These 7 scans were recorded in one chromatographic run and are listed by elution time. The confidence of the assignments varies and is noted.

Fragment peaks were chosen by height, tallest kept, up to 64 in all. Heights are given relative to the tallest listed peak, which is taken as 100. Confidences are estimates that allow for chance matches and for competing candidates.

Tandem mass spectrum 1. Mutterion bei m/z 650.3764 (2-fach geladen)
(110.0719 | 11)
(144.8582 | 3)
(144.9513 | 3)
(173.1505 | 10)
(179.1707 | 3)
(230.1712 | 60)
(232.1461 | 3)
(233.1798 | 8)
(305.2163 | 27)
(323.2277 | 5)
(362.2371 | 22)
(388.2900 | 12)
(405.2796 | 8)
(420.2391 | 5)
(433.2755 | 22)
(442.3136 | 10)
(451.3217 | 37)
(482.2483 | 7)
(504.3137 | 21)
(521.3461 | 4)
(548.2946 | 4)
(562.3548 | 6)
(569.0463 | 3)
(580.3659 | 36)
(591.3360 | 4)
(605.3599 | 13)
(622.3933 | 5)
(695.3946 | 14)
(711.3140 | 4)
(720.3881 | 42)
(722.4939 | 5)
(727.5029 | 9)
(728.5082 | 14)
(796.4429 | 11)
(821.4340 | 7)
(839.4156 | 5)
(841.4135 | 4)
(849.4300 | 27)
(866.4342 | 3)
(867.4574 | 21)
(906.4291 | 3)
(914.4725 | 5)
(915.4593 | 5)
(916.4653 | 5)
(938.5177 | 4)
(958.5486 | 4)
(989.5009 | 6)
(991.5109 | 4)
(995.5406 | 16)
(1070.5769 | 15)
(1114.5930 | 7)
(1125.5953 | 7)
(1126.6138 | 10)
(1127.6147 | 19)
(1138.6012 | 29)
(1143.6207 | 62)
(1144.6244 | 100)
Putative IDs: {"(tmtpro)-GAATDEK(tmtpro)": "high, 99%"}
Fragment assignments: 305.2163 whole tag | 362.2371 b1 | 405.2796 a2 | 433.2755 b2 | 451.3217 y1 | 504.3137 b3 | 562.3548 y2-H2O | 580.3659 y2 | 605.3599 b4 | 695.3946 y3 | 720.3881 b5 | 796.4429 y4 | 821.4340 a6 | 849.4300 b6 | 938.5177 y6

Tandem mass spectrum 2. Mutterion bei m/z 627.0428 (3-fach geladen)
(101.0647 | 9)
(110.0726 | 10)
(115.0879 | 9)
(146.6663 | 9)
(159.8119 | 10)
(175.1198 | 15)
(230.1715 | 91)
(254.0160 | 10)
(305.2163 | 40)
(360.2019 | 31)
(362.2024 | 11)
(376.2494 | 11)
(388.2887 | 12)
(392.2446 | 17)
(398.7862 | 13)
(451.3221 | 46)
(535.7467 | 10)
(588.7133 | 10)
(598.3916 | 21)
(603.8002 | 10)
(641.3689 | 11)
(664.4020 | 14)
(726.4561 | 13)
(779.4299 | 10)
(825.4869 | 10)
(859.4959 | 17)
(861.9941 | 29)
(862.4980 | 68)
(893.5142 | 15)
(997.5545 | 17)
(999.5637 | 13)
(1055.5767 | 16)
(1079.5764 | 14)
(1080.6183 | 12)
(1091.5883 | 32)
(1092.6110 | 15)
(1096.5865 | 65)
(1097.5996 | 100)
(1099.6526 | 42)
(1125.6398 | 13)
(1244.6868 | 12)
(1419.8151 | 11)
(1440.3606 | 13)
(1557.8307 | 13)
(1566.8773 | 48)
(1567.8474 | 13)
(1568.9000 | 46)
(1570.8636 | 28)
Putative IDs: {"(tmtpro)-SK(tmtpro)AEEQFK(tmtpro)": "fairly high, 90%"}
Fragment assignments: 305.2163 whole tag | 392.2446 b1 | 451.3221 y1 | 598.3916 y2 | 641.3689 b6²⁺ | 726.4561 y3 | 1055.5767 y6

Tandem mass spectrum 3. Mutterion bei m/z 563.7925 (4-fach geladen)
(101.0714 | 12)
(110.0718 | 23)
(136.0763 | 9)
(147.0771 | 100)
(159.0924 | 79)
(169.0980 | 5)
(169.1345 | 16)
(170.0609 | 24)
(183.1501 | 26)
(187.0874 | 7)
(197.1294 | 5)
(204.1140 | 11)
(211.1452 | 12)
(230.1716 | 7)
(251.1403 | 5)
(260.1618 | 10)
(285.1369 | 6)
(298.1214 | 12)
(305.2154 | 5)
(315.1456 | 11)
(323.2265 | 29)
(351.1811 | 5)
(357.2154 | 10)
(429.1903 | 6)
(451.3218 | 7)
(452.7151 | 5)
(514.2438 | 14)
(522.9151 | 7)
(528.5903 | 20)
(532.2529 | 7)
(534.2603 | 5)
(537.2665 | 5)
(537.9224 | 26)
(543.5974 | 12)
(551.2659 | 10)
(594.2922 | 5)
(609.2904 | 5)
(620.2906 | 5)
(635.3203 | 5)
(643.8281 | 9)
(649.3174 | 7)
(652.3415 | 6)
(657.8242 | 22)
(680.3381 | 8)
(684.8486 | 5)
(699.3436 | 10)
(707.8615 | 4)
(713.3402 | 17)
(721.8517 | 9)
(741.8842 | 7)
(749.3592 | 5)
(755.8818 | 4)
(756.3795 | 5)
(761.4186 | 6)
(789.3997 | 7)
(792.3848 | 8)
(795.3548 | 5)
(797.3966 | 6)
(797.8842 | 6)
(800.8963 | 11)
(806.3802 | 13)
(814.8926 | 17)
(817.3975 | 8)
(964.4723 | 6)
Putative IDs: {"(tmtpro)-WQNVHFHC(cam)SGAPVAPLQ": "fairly high, 90%"}
Fragment assignments: 101.0714 imm(Q) | 110.0718 imm(H) | 147.0771 y1 | 159.0924 imm(W) | 260.1618 y2 | 305.2154 whole tag | 351.1811 int(NVH) | 357.2154 y3 | 543.5974 b11³⁺ | 806.3802 b11-NH3²⁺ | 814.8926 b11²⁺ | 817.3975 y15²⁺

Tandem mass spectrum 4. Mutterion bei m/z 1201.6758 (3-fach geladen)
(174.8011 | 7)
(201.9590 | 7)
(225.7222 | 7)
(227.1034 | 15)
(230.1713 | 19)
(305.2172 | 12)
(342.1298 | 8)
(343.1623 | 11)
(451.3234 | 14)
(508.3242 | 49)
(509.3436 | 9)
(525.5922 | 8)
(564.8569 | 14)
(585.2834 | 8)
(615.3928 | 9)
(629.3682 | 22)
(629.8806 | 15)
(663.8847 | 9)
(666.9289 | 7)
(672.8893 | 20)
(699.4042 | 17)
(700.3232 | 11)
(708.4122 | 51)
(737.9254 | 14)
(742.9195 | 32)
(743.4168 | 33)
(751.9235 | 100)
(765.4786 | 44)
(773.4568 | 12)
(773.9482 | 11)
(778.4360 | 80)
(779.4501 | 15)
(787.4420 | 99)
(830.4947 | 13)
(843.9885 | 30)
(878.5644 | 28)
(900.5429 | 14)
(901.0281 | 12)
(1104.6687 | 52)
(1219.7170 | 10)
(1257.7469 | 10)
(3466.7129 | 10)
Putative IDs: {"(tmtpro)-K(tmtpro)YDLESASAILPSSALEDPELGSLGK(tmtpro)": "fairly high, 90%"}
Fragment assignments: 227.1034 int(PE) | 305.2172 whole tag | 342.1298 int(EDP) | 343.1623 int(PSSA) | 451.3234 y1 | 564.8569 b4²⁺ | 629.3682 b5²⁺ | 663.8847 b6-H2O²⁺ | 672.8893 b6²⁺ | 699.4042 b7-H2O²⁺ | 708.4122 b7²⁺ | 742.9195 b8-H2O²⁺ | 743.4168 b8-NH3²⁺ | 751.9235 b8²⁺ | 765.4786 y5 | 778.4360 b9-H2O²⁺ | 787.4420 b9²⁺ | 843.9885 b10²⁺ | 878.5644 y6 | 900.5429 b11²⁺ | 1104.6687 y8 | 1219.7170 y9 | 1257.7469 b5

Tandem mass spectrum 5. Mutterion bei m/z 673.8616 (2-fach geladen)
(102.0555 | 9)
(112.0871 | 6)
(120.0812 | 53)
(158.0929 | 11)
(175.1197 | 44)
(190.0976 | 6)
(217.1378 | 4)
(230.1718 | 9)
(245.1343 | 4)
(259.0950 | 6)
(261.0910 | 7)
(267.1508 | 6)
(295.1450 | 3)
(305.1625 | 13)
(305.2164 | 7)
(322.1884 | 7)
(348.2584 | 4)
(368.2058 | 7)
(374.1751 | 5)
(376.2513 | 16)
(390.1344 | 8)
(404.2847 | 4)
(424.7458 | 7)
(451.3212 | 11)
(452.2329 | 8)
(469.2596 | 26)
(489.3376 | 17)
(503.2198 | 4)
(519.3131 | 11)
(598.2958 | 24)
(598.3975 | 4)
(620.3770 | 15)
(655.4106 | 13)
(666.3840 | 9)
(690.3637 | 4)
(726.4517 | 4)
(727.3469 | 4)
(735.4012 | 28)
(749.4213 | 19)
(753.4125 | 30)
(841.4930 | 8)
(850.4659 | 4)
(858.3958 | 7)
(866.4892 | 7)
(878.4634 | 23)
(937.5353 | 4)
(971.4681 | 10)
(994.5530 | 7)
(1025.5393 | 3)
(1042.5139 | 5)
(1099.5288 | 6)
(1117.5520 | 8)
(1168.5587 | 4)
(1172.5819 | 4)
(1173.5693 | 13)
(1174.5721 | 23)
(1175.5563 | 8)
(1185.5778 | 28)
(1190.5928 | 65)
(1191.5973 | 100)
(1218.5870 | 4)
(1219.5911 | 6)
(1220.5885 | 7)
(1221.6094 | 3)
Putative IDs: {"(tmtpro)-ALMEEFFR": "high, 99%"}
Fragment assignments: 102.0555 imm(E) | 112.0871 imm(R-NH3) | 120.0812 imm(F) | 158.0929 y1-NH3 | 175.1197 y1 | 305.1625 y2-NH3 | 305.2164 whole tag | 322.1884 y2 | 348.2584 a1 | 374.1751 int(LME) | 376.2513 b1 | 390.1344 int(MEE) | 452.2329 y3-NH3 | 469.2596 y3 | 489.3376 b2 | 503.2198 int(LMEE) | 598.2958 y4 | 620.3770 b3 | 727.3469 y5 | 749.4213 b4 | 850.4659 a5 | 858.3958 y6 | 878.4634 b5 | 971.4681 y7 | 1025.5393 b6 | 1172.5819 b7

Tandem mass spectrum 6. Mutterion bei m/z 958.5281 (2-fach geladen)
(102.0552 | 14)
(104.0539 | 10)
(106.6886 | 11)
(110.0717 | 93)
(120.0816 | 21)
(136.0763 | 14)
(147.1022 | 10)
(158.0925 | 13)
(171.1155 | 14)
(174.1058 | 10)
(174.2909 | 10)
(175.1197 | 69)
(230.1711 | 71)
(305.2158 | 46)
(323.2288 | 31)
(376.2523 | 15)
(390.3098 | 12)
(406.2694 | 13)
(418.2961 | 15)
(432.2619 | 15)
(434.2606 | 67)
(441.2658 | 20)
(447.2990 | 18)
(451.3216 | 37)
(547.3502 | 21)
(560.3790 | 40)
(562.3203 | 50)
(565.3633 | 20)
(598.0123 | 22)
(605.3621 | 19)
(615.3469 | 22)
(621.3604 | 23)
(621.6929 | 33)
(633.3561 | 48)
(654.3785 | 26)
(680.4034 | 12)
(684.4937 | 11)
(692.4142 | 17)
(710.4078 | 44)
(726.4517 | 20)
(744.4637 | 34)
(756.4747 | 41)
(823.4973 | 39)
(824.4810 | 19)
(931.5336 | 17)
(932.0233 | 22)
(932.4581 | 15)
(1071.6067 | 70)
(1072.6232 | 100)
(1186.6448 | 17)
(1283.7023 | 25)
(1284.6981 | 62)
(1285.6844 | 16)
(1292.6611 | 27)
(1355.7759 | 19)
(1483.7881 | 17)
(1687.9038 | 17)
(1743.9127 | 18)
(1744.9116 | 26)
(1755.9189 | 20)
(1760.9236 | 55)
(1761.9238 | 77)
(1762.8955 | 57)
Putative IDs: {"(tmtpro)-EQAPDSVEGLLNALR": "high, 99%"}
Fragment assignments: 102.0552 imm(E) | 158.0925 y1-NH3 | 175.1197 y1 | 305.2158 whole tag | 406.2694 a1 | 434.2606 b1 | 562.3203 b2 | 605.3621 a3 | 615.3469 b3-H2O | 633.3561 b3 | 756.4747 y7 | 932.4581 b6 | 1071.6067 y10 | 1186.6448 y11 | 1283.7023 y12

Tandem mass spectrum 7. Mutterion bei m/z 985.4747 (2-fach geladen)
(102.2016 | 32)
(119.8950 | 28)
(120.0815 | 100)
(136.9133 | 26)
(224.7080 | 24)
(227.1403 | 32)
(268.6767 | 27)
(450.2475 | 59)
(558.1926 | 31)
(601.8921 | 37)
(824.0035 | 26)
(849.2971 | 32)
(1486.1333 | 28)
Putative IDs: {"(ac)-ALFPAFADVSEASGDGAFR": "low, 60%", "something unlisted": "low, 40%"}
Fragment assignments: 120.0815 imm(F) | 227.1403 b2 | 450.2475 y4

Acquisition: The material is from Mus musculus. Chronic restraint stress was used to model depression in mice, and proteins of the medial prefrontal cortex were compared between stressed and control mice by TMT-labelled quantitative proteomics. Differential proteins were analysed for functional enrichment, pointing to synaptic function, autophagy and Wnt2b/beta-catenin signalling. Experimental condition: material: medial prefrontal cortex. Cleavage enzyme: trypsin. The instrument was Orbitrap Fusion Lumos.